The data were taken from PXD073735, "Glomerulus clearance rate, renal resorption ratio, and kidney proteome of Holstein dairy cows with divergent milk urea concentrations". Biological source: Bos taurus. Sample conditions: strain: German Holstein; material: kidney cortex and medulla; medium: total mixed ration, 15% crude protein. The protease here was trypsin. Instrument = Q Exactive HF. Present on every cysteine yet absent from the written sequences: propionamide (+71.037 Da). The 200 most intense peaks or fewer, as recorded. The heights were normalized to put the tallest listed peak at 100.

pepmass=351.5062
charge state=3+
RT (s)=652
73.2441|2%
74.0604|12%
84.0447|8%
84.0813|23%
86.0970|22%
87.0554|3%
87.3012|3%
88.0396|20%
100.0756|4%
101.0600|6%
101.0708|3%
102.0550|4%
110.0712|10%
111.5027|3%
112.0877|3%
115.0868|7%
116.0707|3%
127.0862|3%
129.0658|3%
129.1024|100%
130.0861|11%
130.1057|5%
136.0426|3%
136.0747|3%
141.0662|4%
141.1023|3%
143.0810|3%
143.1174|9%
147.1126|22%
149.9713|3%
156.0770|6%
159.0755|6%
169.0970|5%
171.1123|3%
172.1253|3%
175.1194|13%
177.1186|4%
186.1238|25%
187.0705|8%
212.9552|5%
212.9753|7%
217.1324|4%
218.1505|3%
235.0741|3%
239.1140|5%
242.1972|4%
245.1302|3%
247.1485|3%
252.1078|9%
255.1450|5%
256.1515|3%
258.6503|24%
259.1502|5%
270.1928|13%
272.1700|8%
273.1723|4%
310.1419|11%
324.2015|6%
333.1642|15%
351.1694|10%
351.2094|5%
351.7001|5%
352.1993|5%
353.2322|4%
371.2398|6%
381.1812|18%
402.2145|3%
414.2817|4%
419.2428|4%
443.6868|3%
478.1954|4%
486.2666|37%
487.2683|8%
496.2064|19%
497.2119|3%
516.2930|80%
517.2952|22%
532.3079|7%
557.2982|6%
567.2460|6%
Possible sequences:
- RLTDADAM[+31.9898]K: probable, 90%
Modified residues: dioxidation on M8
Calculated monoisotopic mass: 1051.4968 Da
Cleavages seen: 7 of 8
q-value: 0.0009
Protein: ATP synthase F(1) complex subunit alpha, mitochondrial (ATP5F1A, P19483)
Residues: 262-270
Observed mass: 1051.497 Da
Order taken from the database: R1-L2
Explained peaks: 74.0604: y1++; 84.0813: immonium K-NH3; 86.0970: immonium L/I; 88.0396: immonium D; 112.0877: immonium R-NH3; 127.0862: b2-NH3++; 129.1024: y1-H2O; 130.0861: y1-NH3; 130.1057: y1-H2O iso1; 147.1126: y1; 177.1186: b3-H2O++; 186.1238: b3++; 242.1972: a2; 270.1928: b2; 310.1419: y2; 353.2322: b3-H2O; 371.2398: b3; 381.1812: y3; 478.1954: y4-H2O; 486.2666: b4; 487.2683: b4 iso1; 496.2064: y4; 497.2119: y4 iso1; 557.2982: b5; 567.2460: y5